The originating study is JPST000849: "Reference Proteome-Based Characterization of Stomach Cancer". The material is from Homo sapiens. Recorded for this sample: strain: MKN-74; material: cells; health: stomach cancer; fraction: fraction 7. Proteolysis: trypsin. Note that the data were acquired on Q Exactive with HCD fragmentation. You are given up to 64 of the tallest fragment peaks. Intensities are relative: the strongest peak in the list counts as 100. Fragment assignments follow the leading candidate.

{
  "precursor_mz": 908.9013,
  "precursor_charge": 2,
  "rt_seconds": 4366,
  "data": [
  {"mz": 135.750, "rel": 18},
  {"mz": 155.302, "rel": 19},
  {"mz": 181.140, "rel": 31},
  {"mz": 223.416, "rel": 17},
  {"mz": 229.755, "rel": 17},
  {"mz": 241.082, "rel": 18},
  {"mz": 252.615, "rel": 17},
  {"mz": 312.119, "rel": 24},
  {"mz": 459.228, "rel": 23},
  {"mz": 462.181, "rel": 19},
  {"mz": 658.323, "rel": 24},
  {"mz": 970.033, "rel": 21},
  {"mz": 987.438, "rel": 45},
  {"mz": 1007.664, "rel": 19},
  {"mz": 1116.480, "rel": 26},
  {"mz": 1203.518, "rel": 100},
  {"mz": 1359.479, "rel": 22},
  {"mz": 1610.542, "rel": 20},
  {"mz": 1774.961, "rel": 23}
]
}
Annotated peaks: y1 at 181.140, b2-H2O at 241.082, b3-H2O at 312.119, y3 at 459.228, y5 at 658.323, y8 at 987.438, y9 at 1116.480, y10 at 1203.518
Top candidate: EEAGGGISEEEAAQYDR[+6.0201]
Chance of being right: 90%
PTMs: a heavy SILAC label on R17; Formula: C67[13C]6H111N21O33; Monoisotopic mass: 1815.7854 Da; Precursor error: +1.4 ppm; Intensity explained: 58%; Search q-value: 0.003; Protein: SUMO-activating enzyme subunit 1 (SAE1, Q9UBE0); Residues whose order the peaks leave open: E1-I7, E10-A12, A13-Q14, Y15-D16